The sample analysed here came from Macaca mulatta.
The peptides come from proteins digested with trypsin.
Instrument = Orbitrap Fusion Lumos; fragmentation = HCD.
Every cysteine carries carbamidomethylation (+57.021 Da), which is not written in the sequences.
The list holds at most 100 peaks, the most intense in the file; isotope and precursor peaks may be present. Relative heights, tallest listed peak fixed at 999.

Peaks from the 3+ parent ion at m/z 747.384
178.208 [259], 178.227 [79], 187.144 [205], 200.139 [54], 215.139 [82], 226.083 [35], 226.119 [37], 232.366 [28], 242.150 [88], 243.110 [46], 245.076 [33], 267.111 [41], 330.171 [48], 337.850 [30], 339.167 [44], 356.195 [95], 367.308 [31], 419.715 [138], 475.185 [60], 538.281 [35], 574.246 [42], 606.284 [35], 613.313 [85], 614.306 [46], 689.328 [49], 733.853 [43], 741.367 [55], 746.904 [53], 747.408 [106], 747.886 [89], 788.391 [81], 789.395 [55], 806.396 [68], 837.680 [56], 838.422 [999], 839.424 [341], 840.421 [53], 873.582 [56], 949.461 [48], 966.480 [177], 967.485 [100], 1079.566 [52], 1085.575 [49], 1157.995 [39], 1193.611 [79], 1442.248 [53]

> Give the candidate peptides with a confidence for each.
TLDEFTVIQNLQPQYQFR
How sure: confident

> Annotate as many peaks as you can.
a2 at 187.14; b2 at 215.14; internal QP at 226.12; internal IQ at 242.15; internal QN at 243.11; internal DE at 245.08; b3 at 330.17; internal IQN at 356.20; y6++ at 419.72; b5 at 606.28; y4 at 613.31; y5 at 741.37; b7-H2O at 788.39; b7-H2O M+1 at 789.40; b7 at 806.40; y6 at 838.42; y6 M+1 at 839.42; y6 M+2 at 840.42; y7-NH3 at 949.46; y7 at 966.48; y7 M+1 at 967.49; y8 at 1079.57; y9 at 1193.61

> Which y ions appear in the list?
y4, y5, y6, y7, y8 and y9.

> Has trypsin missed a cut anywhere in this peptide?
The peptide contains none.